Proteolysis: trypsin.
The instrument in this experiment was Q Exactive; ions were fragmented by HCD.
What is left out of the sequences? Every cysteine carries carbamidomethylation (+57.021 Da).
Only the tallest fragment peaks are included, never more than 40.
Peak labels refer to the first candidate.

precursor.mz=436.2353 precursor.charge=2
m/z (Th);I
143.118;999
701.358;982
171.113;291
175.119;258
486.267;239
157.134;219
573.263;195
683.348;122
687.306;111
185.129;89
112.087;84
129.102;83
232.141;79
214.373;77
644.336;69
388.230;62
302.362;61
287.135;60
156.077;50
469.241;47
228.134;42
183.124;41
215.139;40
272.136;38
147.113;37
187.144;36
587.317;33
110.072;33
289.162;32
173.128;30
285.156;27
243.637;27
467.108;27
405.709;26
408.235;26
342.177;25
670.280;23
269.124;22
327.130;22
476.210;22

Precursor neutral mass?
The expression (m/z − 1.00728) × 2 evaluates to 870.456 Da.

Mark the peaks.
Imm-R-NH3 = 112.087, a2 = 143.118, b2 = 171.113, y1 = 175.119, b3 = 228.134, y4++ = 243.637, y2-H2O = 272.136, b4 = 285.156, y7-H2O++ = 342.177, y4-NH3 = 469.241, y4 = 486.267, y5 = 587.317, y6 = 644.336, y7-H2O = 683.348, y7 = 701.358

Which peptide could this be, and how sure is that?
AVGGTPVDR - 99%

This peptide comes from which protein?
Acyltransferase (JBJ86_10860, A0AAN5PI43), residues 72 to 80; the same sequence is also encoded elsewhere (other genes: 3).